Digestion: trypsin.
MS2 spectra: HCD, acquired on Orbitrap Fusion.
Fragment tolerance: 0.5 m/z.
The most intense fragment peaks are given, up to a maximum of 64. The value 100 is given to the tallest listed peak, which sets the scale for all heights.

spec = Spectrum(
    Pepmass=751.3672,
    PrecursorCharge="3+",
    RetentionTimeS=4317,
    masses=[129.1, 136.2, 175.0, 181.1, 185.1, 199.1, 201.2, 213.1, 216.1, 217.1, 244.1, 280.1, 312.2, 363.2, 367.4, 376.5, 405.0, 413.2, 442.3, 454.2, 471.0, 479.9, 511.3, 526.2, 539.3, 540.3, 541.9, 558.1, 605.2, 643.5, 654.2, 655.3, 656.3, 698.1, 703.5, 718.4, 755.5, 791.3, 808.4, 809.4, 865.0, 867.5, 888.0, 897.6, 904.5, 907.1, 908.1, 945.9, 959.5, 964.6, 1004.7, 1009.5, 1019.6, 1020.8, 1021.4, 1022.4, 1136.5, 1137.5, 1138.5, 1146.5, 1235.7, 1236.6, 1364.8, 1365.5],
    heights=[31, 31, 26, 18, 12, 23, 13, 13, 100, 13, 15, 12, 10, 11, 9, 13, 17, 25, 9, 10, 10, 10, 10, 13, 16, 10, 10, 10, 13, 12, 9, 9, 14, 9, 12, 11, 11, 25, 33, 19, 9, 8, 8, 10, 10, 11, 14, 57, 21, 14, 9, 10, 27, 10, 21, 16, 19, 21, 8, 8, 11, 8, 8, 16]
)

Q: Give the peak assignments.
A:
175.0	y_1 +R
312.2	y_2 +H
213.1	y_3(2+) +I
539.3	y_4 +N
654.2	y_5 +D
808.4	y_7 +GP
964.6	y_9 +GV
1021.4	y_10 +G
511.3	y_10(2+)
1136.5	y_11 +D
1235.7	y_12 +V
1364.8	y_13 +E
945.9	y_18(2+)
216.1	b_2 +SQ
363.2	b_3 +F
888.0	y_17-H2O(2+)
199.1	b_2-NH3
442.3	b_4-H2O
809.4	y_7+i
1022.4	y_10+i
1236.6	y_12+i

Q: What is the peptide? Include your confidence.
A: SQFPSLDIEVDGGVGPDNIHR - firm, 99%

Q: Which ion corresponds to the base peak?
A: m/z 216.1 is identified as b_2, representing the first 2 residues (SQ), charge 1+.

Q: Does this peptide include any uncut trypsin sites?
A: None present.

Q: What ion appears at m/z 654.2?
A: m/z 654.2: y_5, the last 5 residues (DNIHR), charge 1+.